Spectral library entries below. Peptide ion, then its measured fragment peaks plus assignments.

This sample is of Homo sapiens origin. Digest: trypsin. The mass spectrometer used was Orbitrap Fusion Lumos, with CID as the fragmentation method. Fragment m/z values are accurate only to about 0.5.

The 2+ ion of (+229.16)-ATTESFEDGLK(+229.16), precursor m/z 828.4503
301.21	59	b1
376.36	150	y1
402.25	58	b2
546.41	817	y3
547.39	470	?
632.44	140	b4
633.40	98	?
661.49	104	y4
662.46	71	?
719.49	67	b5
720.47	51	?
750.10	66	?
751.61	55	?
790.58	50	y5
791.53	48	?
797.02	270	?
798.00	64	?
805.97	49	?
807.07	214	?
811.12	64	?
820.05	347	?
938.61	74	?
995.60	77	b7
996.57	116	?
1024.69	102	y7
1025.66	190	?
1110.61	467	b8
1111.68	999	?
1154.65	72	?
1168.60	53	?
1255.75	123	?
1281.66	143	?
1355.72	42	y10
1356.80	175	?
1427.83	113	?
1498.83	279	?
1499.82	270	?
1500.81	121	?
1501.82	225	?
1502.82	111	?
Estimated confidence: firm

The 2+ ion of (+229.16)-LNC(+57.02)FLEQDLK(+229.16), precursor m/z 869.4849
315.31	39	a1
343.28	60	b1
376.27	149	y1
457.34	71	b2
489.42	707	y2
543.57	37	?
589.39	47	a3
604.54	80	y3
617.37	82	b3
715.59	36	y4-NH3
732.54	202	y4
736.47	64	a4
764.50	144	b4
790.77	50	?
824.12	90	?
836.52	36	?
843.56	78	y5-H2O
846.69	40	?
849.62	34	a5
851.74	80	?
860.90	381	p-H2O²⁺
861.63	67	y5
877.52	72	b5
974.68	117	y6
1006.60	235	b6
1121.75	133	y7
1134.71	115	b7
1232.67	59	b8-NH3
1249.67	999	b8
1250.62	82	b8 iso1
1281.76	95	y8
1362.82	170	b9
1395.79	232	y9
1508.88	110	?
1562.94	40	?
1579.90	192	?
1580.92	227	?
1581.92	100	?
1582.97	130	?
1583.89	155	?
Estimated confidence: firm

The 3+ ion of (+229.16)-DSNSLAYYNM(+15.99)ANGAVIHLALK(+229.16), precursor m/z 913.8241
371.20	46	?
376.30	63	y1
405.96	47	y5²⁺
489.46	44	y2
560.44	122	y3
561.38	73	?
673.54	119	y4
674.45	67	y4 iso1
703.14	43	?
704.01	39	?
792.61	44	y5-H2O
810.63	95	y5
811.64	111	?
816.13	42	?
817.48	74	b6
818.45	50	b6 iso1
824.51	111	?
881.50	43	?
884.54	47	?
887.43	148	?
893.24	999	?
923.69	72	y6
924.69	50	y6 iso1
980.57	63	b7
981.56	41	b7 iso1
1022.74	53	y7
1034.42	61	?
1035.05	78	?
1059.55	67	?
1091.47	109	?
1094.35	45	?
1126.97	134	?
1143.65	54	b8
1144.72	37	b8 iso1
1151.67	44	?
1183.50	96	?
1292.55	39	?
1441.66	56	?
1540.71	71	?
1556.62	43	?
Estimated confidence: firm

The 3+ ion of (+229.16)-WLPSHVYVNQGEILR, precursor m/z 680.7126
376.27	211	?
411.99	343	?
416.98	432	?
425.99	999	b5²⁺
426.97	74	?
461.51	70	?
463.36	296	?
475.54	941	b6²⁺
529.40	97	b2
530.34	64	?
531.25	92	?
557.14	623	b7²⁺
576.47	80	?
587.37	159	y5
588.32	78	y5 iso1
592.80	85	?
606.75	334	b8²⁺
612.90	128	?
663.79	171	?
669.44	184	?
695.48	97	b4-H2O
713.45	237	b4
714.43	137	b4 iso1
715.49	93	y6
727.98	184	?
789.99	500	?
821.04	86	?
829.53	325	y7
830.57	240	?
833.48	258	?
850.59	99	b5
851.57	71	?
877.39	100	b13²⁺
928.62	209	y8
929.52	196	?
934.12	77	?
1091.70	410	y9
1092.72	489	?
1190.74	73	y10
1191.69	114	?
Estimated confidence: firm

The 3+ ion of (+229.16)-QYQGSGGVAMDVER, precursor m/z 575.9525
304.23	43	y2
325.33	37	?
360.76	54	y6²⁺
401.31	39	y7-H2O²⁺
403.28	56	y3
410.28	45	y7²⁺
416.81	101	?
445.40	38	b7-H2O²⁺
454.30	267	b7²⁺
463.39	39	?
467.32	63	y9²⁺
480.80	57	?
489.81	184	?
494.91	117	b8-H2O²⁺
503.86	995	b8²⁺
518.35	242	y4
530.44	82	b9-H2O²⁺ or y11-H2O²⁺
539.40	845	y11²⁺ or b9²⁺
543.94	490	?
554.68	45	?
555.99	41	?
560.02	54	?
564.05	189	?
567.08	97	?
604.91	114	b10²⁺
649.39	564	y5 or b3
650.36	41	?
662.45	59	b11²⁺
705.65	39	?
706.42	63	b4
712.02	97	b12²⁺
720.38	999	y6
721.41	80	y6 iso1
776.45	73	?
793.45	71	b5
819.45	55	y7
850.53	50	b6
876.54	63	y8
907.54	319	b7
1006.57	40	b8
Estimated confidence: firm